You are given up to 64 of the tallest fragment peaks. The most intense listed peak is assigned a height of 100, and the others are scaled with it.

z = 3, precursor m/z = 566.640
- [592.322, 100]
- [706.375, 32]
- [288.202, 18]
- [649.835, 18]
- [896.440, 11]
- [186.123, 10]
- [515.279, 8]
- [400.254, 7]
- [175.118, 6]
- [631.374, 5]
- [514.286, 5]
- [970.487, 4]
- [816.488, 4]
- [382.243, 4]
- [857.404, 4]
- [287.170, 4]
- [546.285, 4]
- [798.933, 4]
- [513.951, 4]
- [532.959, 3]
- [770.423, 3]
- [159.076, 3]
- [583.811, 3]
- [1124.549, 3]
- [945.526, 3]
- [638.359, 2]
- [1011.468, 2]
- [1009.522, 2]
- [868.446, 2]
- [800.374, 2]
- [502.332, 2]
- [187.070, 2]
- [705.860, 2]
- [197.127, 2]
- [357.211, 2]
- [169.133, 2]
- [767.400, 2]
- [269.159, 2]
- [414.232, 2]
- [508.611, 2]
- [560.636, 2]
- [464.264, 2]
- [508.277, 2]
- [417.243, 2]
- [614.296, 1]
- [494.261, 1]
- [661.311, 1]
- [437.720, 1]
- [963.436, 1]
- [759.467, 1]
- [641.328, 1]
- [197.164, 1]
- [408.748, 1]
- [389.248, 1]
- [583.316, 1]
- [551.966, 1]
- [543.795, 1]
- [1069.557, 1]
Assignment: TGKLDPVIGRDEEIR, probability 0.99
PTMs: none
Chemical formula: C72H124N22O25
Cleavages seen: 13 of 14
Source protein: Chaperone protein ClpB (clpB, A5FED1)
Position in protein: 172-186
Protein's organism: Flavobacterium johnsoniae
Order not shown by the fragments: G9-R10
Peaks accounted for: 159.08 = b2; 169.13 = internal PV-28; 175.12 = y1; 186.12 = internal GK; 197.13 = internal PV; 269.16 = b3-18; 287.17 = b3; 288.20 = y2; 357.21 = internal KLD; 382.24 = b4-18; 400.25 = b4; 414.23 = internal GKLD; 417.24 = y3; 437.72 = y7^2+; 494.26 = y8^2+; 513.95 = y13^3+; 514.29 = y13^3+ M+1; 515.28 = b5; 532.96 = y14^3+; 543.80 = y9^2+; 546.29 = y4; 560.64 = prec-18^3+; 583.32 = y10-18^2+; 583.81 = y10-17^2+; 592.32 = y10^2+; 638.36 = internal PVIGRD; 641.33 = y11-17^2+; 649.84 = y11^2+; 661.31 = y5; 705.86 = b13^2+; 706.38 = y12^2+; 770.42 = y13^2+; 798.93 = y14^2+; 857.40 = y7-17; 970.49 = y8-17; 1069.56 = y9-17

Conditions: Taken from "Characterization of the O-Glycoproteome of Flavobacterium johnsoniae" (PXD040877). Sample: Flavobacterium johnsoniae UW101. Sample conditions: strain: UW101; material: soluble fraction; extract: SDS-PAGE gel bands, trypsin digest. Digestion was done with trypsin. Data were collected on Orbitrap Fusion Lumos.